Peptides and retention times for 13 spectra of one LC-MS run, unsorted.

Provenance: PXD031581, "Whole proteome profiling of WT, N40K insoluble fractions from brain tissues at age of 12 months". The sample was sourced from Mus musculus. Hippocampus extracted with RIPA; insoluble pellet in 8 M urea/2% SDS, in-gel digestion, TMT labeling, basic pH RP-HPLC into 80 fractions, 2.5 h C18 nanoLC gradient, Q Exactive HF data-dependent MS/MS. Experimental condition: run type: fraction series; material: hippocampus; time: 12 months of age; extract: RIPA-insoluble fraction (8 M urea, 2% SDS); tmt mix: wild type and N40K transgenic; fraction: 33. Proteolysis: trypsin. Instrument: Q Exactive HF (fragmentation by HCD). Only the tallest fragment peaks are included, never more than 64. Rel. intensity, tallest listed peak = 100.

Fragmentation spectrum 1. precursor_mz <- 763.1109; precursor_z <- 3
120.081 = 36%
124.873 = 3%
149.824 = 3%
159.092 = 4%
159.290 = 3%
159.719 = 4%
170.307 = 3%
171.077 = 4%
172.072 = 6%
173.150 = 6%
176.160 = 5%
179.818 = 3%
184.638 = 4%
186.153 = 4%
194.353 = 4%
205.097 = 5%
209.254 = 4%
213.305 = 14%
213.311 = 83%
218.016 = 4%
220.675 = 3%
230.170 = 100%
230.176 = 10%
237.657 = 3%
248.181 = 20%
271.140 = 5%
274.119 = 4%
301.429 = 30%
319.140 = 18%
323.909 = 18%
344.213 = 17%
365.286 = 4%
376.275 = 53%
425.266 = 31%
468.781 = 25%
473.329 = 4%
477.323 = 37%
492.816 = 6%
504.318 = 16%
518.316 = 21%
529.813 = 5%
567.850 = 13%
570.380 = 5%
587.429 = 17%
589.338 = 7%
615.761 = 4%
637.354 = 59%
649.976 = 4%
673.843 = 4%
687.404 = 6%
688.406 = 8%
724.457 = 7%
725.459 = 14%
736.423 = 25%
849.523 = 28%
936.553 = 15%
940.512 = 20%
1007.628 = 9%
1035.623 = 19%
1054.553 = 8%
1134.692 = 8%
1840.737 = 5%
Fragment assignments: 120.08 imm F, 172.07 internal-NG, 205.10 internal-GF, 230.17 tag ion, 271.14 internal-VNG, 319.14 internal-NGF, 376.28 y1, 425.27 b3++, 468.78 b4++, 477.32 y2, 518.32 b5++, 567.85 b6++, 587.43 b1, 637.35 y3, 736.42 y4, 849.52 b3, 936.55 b4, 940.51 y6, 1007.63 a5, 1035.62 b5, 1054.55 y7, 1134.69 b6
Likeliest peptide: [+229.1629]-K[+229.1629]FDSVVVNGFVC[+57.0215]TK[+229.1629]
Confidence: secure
Elution time: 76.9 minutes

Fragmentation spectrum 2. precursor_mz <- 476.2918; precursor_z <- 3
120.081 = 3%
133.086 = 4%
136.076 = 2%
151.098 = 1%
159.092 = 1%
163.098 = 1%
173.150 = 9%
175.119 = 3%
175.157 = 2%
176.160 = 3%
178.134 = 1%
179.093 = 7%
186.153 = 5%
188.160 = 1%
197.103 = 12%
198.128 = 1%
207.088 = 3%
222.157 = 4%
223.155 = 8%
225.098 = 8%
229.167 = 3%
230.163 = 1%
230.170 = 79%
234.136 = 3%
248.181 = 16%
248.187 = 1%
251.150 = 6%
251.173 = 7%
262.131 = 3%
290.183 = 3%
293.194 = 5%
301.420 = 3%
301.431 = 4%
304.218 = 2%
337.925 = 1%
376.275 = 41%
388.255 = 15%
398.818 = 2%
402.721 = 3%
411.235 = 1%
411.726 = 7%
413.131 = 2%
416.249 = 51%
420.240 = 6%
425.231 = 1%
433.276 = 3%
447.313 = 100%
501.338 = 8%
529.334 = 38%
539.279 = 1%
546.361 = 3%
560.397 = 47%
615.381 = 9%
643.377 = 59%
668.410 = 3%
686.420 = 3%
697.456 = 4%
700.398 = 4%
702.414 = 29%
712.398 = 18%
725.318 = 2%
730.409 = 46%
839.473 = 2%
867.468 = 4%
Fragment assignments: 159.09 imm W, 197.10 internal-SH-CO, 207.09 internal-SH-H2O, 223.16 internal-HL-CO, 225.10 internal-SH, 230.17 tag ion, 251.15 internal-HL, 376.28 y1, 388.26 a1, 416.25 b1, 425.23 b5-H2O++, 447.31 y2, 501.34 a2, 529.33 b2, 560.40 y3, 615.38 a3, 643.38 b3, 697.46 y4, 702.41 a4, 712.40 b4-H2O, 730.41 b4, 839.47 a5, 867.47 b5
Likeliest peptide: [+229.1629]-WINSHLAK[+229.1629]
Confidence: secure
Elution time: 44.7 minutes

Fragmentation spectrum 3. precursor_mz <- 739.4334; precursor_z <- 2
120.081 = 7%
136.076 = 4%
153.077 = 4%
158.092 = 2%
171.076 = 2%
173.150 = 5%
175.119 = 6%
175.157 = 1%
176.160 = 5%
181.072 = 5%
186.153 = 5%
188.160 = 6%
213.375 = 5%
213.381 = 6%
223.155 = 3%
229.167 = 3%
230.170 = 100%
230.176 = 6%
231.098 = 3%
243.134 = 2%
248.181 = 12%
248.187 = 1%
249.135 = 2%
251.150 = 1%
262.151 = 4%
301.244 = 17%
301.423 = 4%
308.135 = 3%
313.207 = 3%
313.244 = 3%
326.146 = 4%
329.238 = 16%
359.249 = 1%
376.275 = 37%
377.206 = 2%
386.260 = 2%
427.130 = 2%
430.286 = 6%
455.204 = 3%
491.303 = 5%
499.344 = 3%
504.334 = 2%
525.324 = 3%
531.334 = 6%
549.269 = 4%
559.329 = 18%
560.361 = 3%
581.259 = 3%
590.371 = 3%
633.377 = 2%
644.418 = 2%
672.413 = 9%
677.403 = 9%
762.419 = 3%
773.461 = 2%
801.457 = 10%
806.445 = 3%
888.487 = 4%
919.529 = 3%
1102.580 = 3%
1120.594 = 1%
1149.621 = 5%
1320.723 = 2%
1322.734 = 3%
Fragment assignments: 230.17 tag ion, 301.24 a1, 329.24 b1, 359.25 y1-NH3, 376.28 y1, 430.29 b2, 491.30 y2, 531.33 a3, 559.33 b3, 590.37 y3, 644.42 a4, 672.41 b4, 677.40 y4, 773.46 a5, 801.46 b5, 806.45 y5, 888.49 b6, 919.53 y6, 1102.58 b8, 1149.62 y8
Likeliest peptide: [+229.1629]-VTELESVDK[+229.1629]
Confidence: secure
Elution time: 48.0 minutes

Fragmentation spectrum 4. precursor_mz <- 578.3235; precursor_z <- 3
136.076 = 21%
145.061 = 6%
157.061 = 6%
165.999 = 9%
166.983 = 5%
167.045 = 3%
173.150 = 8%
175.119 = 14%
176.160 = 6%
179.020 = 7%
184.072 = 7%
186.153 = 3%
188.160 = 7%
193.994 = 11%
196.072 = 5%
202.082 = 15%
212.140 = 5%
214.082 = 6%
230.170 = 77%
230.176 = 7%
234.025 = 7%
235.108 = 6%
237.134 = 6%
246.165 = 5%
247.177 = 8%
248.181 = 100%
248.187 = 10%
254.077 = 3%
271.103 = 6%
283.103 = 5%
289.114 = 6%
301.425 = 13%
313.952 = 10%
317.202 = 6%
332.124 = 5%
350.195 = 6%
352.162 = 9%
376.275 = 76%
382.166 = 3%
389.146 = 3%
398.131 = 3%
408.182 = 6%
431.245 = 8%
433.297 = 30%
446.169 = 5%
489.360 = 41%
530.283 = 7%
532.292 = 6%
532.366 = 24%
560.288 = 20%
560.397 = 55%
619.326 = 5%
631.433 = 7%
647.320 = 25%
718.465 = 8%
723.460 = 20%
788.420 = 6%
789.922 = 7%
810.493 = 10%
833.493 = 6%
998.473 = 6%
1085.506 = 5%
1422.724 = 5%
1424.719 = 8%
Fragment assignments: 230.17 tag ion, 317.20 b1, 376.28 y1, 431.25 b2, 433.30 y2, 532.29 a3, 532.37 y3, 560.29 b3, 619.33 a4, 631.43 y4, 647.32 b4, 718.47 y5, 833.49 y6, 998.47 b7-NH3, 1085.51 b8-NH3
Likeliest peptide: [+229.1629]-SNESPRDSVVGK[+229.1629]
Confidence: secure
Elution time: 24.5 minutes

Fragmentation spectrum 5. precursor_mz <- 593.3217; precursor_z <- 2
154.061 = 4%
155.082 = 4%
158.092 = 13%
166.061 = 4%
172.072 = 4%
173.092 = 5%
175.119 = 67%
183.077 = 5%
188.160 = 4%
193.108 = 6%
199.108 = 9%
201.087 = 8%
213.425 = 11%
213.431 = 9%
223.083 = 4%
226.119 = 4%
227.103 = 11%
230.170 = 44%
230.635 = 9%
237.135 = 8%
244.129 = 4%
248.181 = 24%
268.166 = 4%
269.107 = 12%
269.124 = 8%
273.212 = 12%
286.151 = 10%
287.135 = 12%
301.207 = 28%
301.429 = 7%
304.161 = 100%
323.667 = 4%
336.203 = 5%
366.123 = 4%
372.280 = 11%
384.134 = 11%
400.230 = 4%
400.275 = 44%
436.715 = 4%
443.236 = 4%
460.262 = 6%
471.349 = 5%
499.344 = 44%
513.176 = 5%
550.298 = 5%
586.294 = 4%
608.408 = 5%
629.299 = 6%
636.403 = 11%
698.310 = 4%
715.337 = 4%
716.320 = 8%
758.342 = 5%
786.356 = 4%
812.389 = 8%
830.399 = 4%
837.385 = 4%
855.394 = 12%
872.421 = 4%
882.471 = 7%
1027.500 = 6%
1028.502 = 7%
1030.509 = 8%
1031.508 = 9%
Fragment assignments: 158.09 y1-NH3, 175.12 y1, 230.17 tag ion, 237.14 internal-VH, 269.11 internal-HM, 273.21 a1, 286.15 y2-H2O, 287.14 y2-NH3, 301.21 b1, 304.16 y2, 336.20 internal-VVH, 372.28 a2, 384.13 internal-HMD, 400.28 b2, 471.35 a3, 499.34 b3, 513.18 internal-HMDE, 608.41 a4, 636.40 b4, 786.36 y6, 882.47 b6
Likeliest peptide: [+229.1629]-AVVHMDER
Confidence: probable
Elution time: 21.9 minutes

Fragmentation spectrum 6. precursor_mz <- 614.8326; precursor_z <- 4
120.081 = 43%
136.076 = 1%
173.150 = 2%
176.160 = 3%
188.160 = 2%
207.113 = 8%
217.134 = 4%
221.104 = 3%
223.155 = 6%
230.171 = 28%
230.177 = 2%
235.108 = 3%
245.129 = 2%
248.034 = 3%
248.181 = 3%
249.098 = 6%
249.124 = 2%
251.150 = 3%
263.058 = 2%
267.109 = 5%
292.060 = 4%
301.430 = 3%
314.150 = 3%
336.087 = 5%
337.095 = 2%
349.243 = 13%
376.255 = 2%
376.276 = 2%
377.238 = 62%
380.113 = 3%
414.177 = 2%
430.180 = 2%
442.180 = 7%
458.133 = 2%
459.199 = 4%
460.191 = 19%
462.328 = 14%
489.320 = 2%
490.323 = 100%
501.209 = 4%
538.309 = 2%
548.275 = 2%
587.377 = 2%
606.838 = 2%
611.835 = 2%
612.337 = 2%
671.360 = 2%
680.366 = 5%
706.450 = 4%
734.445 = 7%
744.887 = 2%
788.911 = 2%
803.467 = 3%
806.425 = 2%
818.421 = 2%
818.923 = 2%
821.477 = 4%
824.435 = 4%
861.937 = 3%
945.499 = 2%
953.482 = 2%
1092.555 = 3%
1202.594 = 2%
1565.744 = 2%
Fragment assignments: 120.08 imm F, 207.11 internal-FS-CO, 217.13 internal-PF-CO, 223.16 internal-HI-CO, 230.17 tag ion, 235.11 internal-FS, 245.13 internal-PF, 249.10 internal-EH-H2O, 251.15 internal-HI, 267.11 internal-EH, 349.24 a1, 377.24 b1, 414.18 internal-FEH, 462.33 a2, 490.32 b2, 501.21 internal-SFEH, 587.38 b3, 611.84 y8++, 612.34 y8++ isotope, 671.36 y9-H2O++, 680.37 y9++, 706.45 a4, 734.45 b4, 744.89 y10++, 803.47 b5-H2O, 806.43 y5-H2O, 818.42 y11++, 818.92 y11++ isotope, 821.48 b5, 824.44 y5, 861.94 y12++, 953.48 y6, 1092.56 y7-NH3
Likeliest peptide: [+229.1629]-FLPFSFEHIREGK[+229.1629]FDE
Confidence: secure
Elution time: 91.3 minutes

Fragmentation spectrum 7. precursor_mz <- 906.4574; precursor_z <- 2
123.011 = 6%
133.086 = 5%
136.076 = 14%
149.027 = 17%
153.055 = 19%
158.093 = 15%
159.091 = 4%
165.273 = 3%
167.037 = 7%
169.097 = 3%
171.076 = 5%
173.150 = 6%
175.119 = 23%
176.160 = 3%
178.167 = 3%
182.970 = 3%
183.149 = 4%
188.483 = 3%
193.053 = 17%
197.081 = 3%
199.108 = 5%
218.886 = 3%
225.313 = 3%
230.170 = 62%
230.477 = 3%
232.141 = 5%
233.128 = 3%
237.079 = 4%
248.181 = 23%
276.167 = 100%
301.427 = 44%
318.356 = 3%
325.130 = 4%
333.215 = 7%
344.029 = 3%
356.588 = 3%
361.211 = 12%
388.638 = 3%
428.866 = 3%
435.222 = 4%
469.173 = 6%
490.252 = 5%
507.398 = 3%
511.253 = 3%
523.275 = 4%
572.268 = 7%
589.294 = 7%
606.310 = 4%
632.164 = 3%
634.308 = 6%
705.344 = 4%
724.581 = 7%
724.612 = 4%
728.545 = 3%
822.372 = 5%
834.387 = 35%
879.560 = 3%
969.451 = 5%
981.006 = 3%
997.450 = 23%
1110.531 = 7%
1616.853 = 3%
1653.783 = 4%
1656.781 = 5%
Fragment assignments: 136.08 imm Y, 158.09 y1-NH3, 175.12 y1, 199.11 internal-PT, 230.17 tag ion, 276.17 y2, 333.22 a1, 361.21 b1, 490.25 b2, 572.27 y5-NH3, 589.29 y5, 606.31 a4, 634.31 b4, 705.34 b5, 834.39 b6, 969.45 a7, 997.45 b7, 1110.53 b8
Likeliest peptide: [+229.1629]-MEGSAEYILPTDTR
Confidence: secure
Elution time: 55.5 minutes

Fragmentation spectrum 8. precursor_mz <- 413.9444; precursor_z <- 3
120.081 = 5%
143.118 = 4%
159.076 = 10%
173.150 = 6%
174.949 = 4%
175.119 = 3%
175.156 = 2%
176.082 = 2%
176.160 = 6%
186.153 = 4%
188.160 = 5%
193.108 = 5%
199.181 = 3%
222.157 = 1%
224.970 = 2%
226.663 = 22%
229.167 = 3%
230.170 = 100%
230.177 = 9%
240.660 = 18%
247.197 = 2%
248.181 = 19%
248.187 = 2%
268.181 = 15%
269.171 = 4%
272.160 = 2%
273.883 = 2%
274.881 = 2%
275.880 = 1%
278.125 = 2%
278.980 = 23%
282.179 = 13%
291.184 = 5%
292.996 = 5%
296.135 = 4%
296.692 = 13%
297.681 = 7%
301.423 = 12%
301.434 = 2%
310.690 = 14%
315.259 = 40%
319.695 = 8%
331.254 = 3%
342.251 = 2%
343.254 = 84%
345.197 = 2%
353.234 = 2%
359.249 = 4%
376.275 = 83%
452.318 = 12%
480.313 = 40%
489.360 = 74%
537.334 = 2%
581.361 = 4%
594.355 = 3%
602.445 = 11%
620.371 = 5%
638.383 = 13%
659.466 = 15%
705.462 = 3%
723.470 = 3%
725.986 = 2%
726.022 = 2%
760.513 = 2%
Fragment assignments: 159.08 internal-TG, 230.17 tag ion, 240.66 b2++, 272.16 internal-TGL, 278.13 internal-HTG-H2O, 282.18 b3-H2O++, 291.18 b3++, 296.14 internal-HTG, 310.69 b4-H2O++, 315.26 a1, 319.70 b4++, 343.25 b1, 359.25 y1-NH3, 376.28 y1, 452.32 a2, 480.31 b2, 489.36 y2, 581.36 b3, 602.45 y3, 620.37 b4-H2O, 638.38 b4, 659.47 y4, 760.51 y5
Likeliest peptide: [+229.1629]-IHTGLLK[+229.1629]
Confidence: secure
Elution time: 40.4 minutes

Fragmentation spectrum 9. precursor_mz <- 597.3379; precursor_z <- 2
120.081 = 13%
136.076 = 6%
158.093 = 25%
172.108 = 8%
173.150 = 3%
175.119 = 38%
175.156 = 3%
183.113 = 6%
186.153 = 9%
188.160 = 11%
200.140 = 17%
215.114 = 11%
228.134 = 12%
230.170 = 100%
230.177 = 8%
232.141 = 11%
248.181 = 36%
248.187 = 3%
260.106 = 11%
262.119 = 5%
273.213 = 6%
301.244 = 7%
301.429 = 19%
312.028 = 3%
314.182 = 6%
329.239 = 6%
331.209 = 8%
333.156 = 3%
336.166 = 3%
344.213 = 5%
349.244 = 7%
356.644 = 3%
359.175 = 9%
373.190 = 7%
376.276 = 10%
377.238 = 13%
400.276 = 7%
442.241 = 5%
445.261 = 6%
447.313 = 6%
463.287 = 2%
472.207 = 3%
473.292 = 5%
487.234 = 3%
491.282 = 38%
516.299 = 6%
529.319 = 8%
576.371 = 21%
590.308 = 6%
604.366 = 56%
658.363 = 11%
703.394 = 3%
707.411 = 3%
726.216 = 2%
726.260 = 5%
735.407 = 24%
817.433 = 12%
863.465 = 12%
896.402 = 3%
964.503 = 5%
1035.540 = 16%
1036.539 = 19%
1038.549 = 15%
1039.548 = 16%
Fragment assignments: 120.08 imm F, 158.09 y1-NH3, 175.12 y1, 200.14 internal-NL-CO, 215.11 y2-NH3, 228.13 internal-NL, 230.17 tag ion, 232.14 y2, 260.11 internal-MQ, 314.18 y3-NH3, 331.21 y3, 349.24 a1, 359.18 internal-NLM, 373.19 internal-LMQ, 377.24 b1, 442.24 y4-NH3, 463.29 a2, 487.23 internal-NLMQ, 491.28 b2, 576.37 a3, 590.31 y5, 604.37 b3, 703.39 y6, 707.41 a4, 735.41 b4, 817.43 y7, 863.47 b5
Likeliest peptide: [+229.1629]-FNLMQVGR
Confidence: secure
Elution time: 60.1 minutes

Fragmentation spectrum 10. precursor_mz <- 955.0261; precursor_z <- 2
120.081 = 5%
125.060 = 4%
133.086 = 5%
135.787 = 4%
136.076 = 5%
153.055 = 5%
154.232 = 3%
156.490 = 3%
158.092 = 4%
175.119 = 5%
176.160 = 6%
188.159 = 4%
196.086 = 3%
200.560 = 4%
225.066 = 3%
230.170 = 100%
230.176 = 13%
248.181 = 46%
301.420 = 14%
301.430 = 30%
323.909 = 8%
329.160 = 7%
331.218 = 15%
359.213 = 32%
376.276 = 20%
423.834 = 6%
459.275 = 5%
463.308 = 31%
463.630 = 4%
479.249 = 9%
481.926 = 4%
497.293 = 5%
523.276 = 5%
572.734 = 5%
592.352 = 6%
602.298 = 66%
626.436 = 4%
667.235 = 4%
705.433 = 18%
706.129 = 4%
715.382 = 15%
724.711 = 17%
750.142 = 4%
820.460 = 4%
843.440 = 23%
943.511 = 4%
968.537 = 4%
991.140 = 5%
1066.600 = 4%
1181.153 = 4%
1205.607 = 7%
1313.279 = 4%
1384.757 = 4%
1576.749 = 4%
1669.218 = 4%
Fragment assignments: 120.08 imm F, 230.17 tag ion, 331.22 a1, 359.21 b1, 376.28 y1, 459.28 a2, 463.31 y2, 592.35 y3, 602.30 b3, 705.43 y4, 715.38 b4, 820.46 y5, 843.44 b5, 1066.60 y7
Likeliest peptide: [+229.1629]-EQDLQVFDLESK[+229.1629]
Confidence: secure
Elution time: 78.8 minutes

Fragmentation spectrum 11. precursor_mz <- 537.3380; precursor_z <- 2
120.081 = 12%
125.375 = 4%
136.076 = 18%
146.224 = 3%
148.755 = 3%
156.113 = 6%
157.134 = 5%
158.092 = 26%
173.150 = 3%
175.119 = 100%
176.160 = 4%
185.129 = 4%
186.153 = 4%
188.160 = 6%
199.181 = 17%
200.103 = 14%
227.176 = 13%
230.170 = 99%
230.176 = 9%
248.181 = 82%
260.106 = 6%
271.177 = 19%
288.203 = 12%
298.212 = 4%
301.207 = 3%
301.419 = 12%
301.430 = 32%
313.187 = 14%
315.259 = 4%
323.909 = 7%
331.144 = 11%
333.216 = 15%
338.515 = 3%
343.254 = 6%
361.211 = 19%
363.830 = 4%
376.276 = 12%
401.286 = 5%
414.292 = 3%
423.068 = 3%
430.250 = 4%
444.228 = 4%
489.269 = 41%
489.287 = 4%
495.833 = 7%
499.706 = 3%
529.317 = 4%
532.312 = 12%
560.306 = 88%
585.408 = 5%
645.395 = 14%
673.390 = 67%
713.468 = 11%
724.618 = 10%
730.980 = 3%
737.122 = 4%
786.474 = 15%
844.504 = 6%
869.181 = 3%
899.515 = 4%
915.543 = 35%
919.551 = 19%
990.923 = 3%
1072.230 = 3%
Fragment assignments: 157.13 internal-AL-CO, 158.09 y1-NH3, 175.12 y1, 185.13 internal-AL, 199.18 internal-LL-CO, 200.10 internal-QA, 227.18 internal-LL, 230.17 tag ion, 271.18 y2-NH3, 288.20 y2, 298.21 internal-ALL, 313.19 internal-QAL, 333.22 a1, 361.21 b1, 401.29 y3, 489.27 b2, 532.31 a3, 560.31 b3, 585.41 y5, 645.40 a4, 673.39 b4, 713.47 y6, 786.47 b5
Likeliest peptide: [+229.1629]-MQALLIR
Confidence: secure
Elution time: 58.2 minutes

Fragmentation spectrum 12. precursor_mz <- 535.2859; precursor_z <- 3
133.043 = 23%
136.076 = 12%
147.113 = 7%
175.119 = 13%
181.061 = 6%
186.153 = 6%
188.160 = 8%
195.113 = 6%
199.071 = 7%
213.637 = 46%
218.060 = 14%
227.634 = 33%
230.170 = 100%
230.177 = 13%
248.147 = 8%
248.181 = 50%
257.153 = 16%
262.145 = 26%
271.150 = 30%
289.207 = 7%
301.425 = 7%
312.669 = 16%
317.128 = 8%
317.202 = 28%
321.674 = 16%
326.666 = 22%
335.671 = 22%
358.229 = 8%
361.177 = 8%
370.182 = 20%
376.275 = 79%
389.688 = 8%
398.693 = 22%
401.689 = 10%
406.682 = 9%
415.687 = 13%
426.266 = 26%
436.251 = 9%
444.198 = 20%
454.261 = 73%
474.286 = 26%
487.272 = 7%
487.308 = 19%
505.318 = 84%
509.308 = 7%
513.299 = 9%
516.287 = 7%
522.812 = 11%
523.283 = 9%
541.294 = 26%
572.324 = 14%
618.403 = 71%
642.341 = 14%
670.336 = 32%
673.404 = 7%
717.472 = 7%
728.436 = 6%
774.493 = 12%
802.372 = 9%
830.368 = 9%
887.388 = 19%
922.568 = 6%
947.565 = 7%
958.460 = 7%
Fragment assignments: 133.04 imm C(cam), 218.06 internal-C[+57.0215]G, 227.63 b2++, 230.17 tag ion, 262.15 b3-H2O++, 271.15 b3++, 289.21 a1, 317.13 internal-C[+57.0215]GV, 317.20 b1, 326.67 b4-H2O++, 335.67 b4++, 376.28 y1, 406.68 b5-H2O++, 415.69 b5++, 426.27 a2, 436.25 b2-H2O, 444.20 b6++, 454.26 b2, 487.31 y2-H2O, 505.32 y2, 513.30 a3, 523.28 b3-H2O, 541.29 b3, 618.40 y3, 642.34 a4, 670.34 b4, 717.47 y4, 774.49 y5, 802.37 a5, 830.37 b5, 887.39 b6
Likeliest peptide: [+229.1629]-SHSEC[+57.0215]GVLEK[+229.1629]
Confidence: probable
Elution time: 26.6 minutes

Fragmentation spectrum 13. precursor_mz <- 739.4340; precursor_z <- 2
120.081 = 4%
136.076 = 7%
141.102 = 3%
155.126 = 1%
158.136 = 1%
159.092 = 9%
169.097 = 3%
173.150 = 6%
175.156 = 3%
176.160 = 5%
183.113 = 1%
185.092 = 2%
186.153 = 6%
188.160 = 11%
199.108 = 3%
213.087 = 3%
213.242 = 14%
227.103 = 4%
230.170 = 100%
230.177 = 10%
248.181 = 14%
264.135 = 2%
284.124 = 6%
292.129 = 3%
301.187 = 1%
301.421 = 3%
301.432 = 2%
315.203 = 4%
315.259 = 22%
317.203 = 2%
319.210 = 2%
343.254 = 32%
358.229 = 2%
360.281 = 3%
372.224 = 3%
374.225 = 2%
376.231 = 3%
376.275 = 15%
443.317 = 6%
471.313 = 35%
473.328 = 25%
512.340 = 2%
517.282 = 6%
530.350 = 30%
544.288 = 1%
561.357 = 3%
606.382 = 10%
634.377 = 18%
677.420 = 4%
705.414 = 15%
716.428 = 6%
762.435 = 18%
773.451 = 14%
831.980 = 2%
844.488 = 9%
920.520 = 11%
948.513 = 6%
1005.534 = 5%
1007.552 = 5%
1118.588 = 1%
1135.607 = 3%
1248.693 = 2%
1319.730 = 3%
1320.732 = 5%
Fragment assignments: 136.08 imm Y, 159.09 imm W, 230.17 tag ion, 264.14 internal-QY-CO, 292.13 internal-QY, 315.26 a1, 343.25 b1, 376.28 y1, 443.32 a2, 471.31 b2, 473.33 y2, 512.34 y3-H2O, 530.35 y3, 606.38 a3, 634.38 b3, 677.42 a4, 705.41 b4, 716.43 y4, 762.44 b5, 773.45 y5, 844.49 y6, 920.52 a6, 948.51 b6, 1005.53 b7, 1007.55 y7, 1118.59 y8-NH3, 1135.61 y8
Likeliest peptide: [+229.1629]-LQYAGWGPK[+229.1629]
Confidence: secure
Elution time: 58.3 minutes